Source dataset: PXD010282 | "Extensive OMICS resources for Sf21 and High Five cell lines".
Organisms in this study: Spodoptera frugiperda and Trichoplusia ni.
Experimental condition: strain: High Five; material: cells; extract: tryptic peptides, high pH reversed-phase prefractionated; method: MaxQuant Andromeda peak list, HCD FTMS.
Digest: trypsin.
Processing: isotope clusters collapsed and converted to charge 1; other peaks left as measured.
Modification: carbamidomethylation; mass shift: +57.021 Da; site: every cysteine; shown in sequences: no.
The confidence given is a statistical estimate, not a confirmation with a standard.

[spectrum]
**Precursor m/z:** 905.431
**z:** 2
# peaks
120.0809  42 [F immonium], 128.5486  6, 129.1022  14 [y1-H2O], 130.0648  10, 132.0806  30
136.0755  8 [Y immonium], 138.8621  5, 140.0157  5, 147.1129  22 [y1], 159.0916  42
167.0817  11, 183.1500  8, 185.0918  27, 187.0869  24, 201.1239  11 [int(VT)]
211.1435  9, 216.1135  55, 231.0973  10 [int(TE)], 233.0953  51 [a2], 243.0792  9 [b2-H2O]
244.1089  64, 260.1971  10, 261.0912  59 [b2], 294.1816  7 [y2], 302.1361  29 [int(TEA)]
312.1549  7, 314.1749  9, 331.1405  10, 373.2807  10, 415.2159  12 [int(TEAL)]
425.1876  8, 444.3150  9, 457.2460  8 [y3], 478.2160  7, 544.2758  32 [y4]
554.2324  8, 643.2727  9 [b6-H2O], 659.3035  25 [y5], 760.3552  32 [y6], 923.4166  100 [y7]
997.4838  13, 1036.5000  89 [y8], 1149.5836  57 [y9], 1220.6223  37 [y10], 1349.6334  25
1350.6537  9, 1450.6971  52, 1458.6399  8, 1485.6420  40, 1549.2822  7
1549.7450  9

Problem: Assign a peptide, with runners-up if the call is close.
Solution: EMVTEALIYTDSYFK [firm]

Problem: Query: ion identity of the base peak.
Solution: m/z 923.4166 is due to y7, that is, the last 7 residues (YTDSYFK), charge 1+.

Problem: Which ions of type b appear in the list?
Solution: b2.